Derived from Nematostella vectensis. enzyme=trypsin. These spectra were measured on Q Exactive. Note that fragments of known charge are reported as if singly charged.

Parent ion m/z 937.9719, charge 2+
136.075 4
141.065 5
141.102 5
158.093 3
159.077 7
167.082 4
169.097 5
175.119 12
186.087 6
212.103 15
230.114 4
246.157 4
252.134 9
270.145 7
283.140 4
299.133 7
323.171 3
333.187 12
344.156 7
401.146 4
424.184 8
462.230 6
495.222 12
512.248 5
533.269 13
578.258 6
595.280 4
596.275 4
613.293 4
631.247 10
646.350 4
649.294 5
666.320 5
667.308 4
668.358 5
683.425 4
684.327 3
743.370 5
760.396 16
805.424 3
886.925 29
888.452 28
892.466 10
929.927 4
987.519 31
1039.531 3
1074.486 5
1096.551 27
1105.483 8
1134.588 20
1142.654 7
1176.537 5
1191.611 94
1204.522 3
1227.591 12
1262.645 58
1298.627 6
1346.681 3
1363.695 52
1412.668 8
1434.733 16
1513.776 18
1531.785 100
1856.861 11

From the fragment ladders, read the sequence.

Charge 2+ and m/z 937.9719 put the neutral mass of the precursor at 1873.929 Da.

For the y series, read from the C-terminus and start from water plus a proton (19.018):
y1 175.119: +156.101 = R
y2 246.157: +71.038 = A
y3 333.187: +87.030 = S
y4 462.230: +129.043 = E
y5 533.269: +71.039 = A
y6 646.350: +113.081 = L/I
y7 760.396: +114.046 = N
y8 888.452: +128.056 = Q
y9 987.519: +99.067 = V
y10 1134.588: +147.069 = F
y11 1191.611: +57.023 = G
y12 1262.645: +71.034 = A
y13 1363.695: +101.050 = T
y14 1434.733: +71.038 = A
y15 1531.785: +97.052 = P
Interval from the last y ion to the full peptide (MH+): 343.15 = unidentified residues

Series: b; read from: N-terminus; start: a proton (1.007):
b2 159.077: +158.070 = possibly A + S, or G + T
b3 230.114: +71.037 = A
b4 344.156: +114.042 = N
b6 512.248: +168.092 = possibly A + P
b7 613.293: +101.045 = T
b8 684.327: +71.034 = A

From these steps alone: <gap 158.070>ANPATAGFVQNLAESAR. Any L could be I.

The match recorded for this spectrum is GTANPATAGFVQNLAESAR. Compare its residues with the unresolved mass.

GT accounts for the 158.070 gap (calc. 158.069).
Its calculated mass is 1873.928 Da, and the precursor gives 1873.929.

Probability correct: 0.99
Assigned peaks: 175.119 is y1 | 246.157 is y2 | 333.187 is y3 | 462.230 is y4 | 533.269 is y5 | 646.350 is y6 | 760.396 is y7 | 888.452 is y8 | 987.519 is y9 | 1134.588 is y10 | 1191.611 is y11 | 1262.645 is y12 | 1363.695 is y13 | 1434.733 is y14 | 1531.785 is y15 | 159.077 is b2 | 230.114 is b3 | 344.156 is b4 | 512.248 is b6 | 613.293 is b7 | 684.327 is b8 | 158.093 is y1-NH3 | 743.370 is y7-NH3 | 1346.681 is y13-NH3 | 1513.776 is y15-H2O | 141.065 is b2-H2O | 212.103 is b3-H2O | 424.184 is b5-NH3 | 495.222 is b6-NH3 | 595.280 is b7-H2O | 666.320 is b8-H2O | 667.308 is b8-NH3 | 141.102 is int. PA-CO | 169.097 is int. PA | 186.087 is int. AN | 252.134 is int. PAT-H2O | 270.145 is int. PAT | 283.140 is int. ANP